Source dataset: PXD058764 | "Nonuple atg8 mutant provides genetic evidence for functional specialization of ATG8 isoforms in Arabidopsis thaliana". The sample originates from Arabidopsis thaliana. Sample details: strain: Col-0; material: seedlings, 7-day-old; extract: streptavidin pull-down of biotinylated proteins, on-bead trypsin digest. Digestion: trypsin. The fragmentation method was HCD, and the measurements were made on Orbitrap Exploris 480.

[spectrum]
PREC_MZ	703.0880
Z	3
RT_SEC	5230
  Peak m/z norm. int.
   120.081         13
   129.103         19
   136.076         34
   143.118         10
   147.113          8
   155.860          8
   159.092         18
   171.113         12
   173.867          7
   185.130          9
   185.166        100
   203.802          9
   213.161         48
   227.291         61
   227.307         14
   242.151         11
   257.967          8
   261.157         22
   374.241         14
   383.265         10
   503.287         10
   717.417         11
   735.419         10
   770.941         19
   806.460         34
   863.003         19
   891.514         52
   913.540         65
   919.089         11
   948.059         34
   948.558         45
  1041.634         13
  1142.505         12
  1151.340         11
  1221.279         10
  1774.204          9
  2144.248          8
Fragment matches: 185.166 [a2+]; 913.540 [y9+]; 891.514 [y18++]; 213.161 [b2+]; 948.558 [y19++ iso1]; 806.460 [y16++]; 948.059 [y19++]; 261.157 [y3+]; 129.103 [y1-H2O+]; 770.941 [y15++]; 863.003 [y17++]; 374.241 [y4+]; 1041.634 [y10+]; 171.113 [internal LG]; 717.417 [y7+]; 242.151 [internal GLA]; 143.118 [internal LG-CO]; 383.265 [b4+]; 503.287 [y5+]; 735.419 [y14++]; 185.130 [internal LA]; 147.113 [y1+]
Possible peptides:
1) VILGLAANSNLKPVTLELGGK	99%
Mods: none
Calculated mass: 2106.2412 Da
Measured neutral mass: 2106.242 Da
Residues whose order the peaks leave open: V1-I2, N8-L11, P13-V14, T15-L16